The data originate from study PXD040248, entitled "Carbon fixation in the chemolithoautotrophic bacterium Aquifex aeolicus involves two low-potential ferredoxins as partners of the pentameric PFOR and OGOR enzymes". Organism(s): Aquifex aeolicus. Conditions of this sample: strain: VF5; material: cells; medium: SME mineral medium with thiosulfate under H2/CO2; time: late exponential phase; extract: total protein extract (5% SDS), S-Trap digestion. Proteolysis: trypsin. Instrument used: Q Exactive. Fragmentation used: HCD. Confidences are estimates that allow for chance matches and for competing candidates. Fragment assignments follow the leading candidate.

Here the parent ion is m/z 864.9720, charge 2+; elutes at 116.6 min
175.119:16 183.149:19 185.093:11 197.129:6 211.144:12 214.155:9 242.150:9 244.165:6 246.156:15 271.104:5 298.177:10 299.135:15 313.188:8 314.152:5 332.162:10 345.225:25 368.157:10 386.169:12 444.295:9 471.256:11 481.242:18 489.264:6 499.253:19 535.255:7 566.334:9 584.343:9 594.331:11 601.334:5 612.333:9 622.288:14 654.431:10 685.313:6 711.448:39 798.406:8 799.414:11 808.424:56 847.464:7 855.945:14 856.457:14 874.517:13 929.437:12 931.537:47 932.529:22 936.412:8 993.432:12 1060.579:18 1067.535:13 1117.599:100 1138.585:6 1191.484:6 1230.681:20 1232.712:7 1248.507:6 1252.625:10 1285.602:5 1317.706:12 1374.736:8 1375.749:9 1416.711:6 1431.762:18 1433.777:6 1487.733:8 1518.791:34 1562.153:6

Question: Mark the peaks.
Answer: y1 175.119 | y2 246.156 | y3 345.225 | y4 444.295 | y6 654.431 | y7 711.448 | y8 874.517 | y9 931.537 | y10 1060.579 | y11 1117.599 | y12 1230.681 | y13 1317.706 | y14 1374.736 | y15 1431.762 | y16 1518.791 | y17^2 808.424 | b2 211.144 | b3 298.177 | b6 499.253 | b7 612.333 | b9 798.406 | y17-H2O^2 799.414 | b6-H2O 481.242 | b7-H2O 594.331 | a2 183.149 | a6 471.256 | a7 584.343 | p-NH3^2 856.457 | internal PS 185.093 | internal PSGG 299.135 | internal PSGGS 386.169 | y14+i 1375.749

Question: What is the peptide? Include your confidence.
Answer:
#1 LPSGGSIGEGYGPIVVAR - probable, 90%

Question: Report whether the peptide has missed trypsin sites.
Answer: No missed cleavages.

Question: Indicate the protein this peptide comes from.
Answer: 1,4-dihydroxy-6-naphtoate synthase (mqnD, O66654), residues 71 to 88.

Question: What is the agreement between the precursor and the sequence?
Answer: Theory gives m/z 864.9676; the error is then +5.1 ppm.